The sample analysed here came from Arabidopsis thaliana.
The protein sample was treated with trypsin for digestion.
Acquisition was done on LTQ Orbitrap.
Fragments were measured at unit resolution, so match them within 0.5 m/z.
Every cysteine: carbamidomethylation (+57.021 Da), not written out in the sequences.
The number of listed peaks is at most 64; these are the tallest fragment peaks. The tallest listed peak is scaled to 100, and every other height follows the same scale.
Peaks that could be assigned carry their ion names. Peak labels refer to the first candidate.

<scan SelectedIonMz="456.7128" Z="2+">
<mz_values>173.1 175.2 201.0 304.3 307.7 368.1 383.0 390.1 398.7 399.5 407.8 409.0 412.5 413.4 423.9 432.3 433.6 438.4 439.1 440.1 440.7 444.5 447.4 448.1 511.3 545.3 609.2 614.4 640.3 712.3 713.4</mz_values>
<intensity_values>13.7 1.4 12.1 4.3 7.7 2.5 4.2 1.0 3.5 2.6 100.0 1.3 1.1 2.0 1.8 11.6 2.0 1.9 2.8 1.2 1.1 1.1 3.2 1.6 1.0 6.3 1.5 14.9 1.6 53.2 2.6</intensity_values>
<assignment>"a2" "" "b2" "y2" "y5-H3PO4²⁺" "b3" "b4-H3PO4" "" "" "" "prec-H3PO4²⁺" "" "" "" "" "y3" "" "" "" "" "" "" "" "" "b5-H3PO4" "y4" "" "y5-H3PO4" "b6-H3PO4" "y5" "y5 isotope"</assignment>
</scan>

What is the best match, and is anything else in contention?
SLS(ph)LQER (confidence 0.99)